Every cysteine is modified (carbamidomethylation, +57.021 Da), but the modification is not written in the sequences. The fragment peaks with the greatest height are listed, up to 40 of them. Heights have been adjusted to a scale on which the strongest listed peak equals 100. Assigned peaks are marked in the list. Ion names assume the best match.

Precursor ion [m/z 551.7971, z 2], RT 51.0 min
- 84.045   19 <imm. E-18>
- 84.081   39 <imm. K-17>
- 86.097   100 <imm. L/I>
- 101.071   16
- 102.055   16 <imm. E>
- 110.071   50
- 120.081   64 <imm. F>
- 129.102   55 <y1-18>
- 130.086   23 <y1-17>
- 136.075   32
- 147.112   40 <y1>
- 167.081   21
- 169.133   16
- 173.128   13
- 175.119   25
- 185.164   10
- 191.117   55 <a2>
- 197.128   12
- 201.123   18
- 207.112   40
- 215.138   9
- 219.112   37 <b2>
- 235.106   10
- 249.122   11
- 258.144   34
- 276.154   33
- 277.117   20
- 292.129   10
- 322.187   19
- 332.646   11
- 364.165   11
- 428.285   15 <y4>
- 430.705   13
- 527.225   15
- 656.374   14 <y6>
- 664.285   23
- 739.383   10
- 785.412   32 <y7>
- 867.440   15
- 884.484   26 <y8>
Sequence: AFVENNPAIK (prob. 0.99)
Elemental formula: C50H79N13O15; Theoretical neutral mass: 1101.5819 Da; Bonds covered: 5 of 9; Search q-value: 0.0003; Protein: Ankyrin repeat and IBR domain-containing protein 1 (Ankib1, Q6ZPS6); Location: 412-421; Species: Mus musculus; Precursor neutral mass: 1101.580 Da

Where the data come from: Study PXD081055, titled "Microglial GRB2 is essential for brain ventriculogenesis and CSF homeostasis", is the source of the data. The material is from Mus musculus. Experimental condition: material: whole brain; genotype: wild type (Grb2 fl/fl control). The proteins were cleaved with trypsin. Setup: Q Exactive Plus, HCD.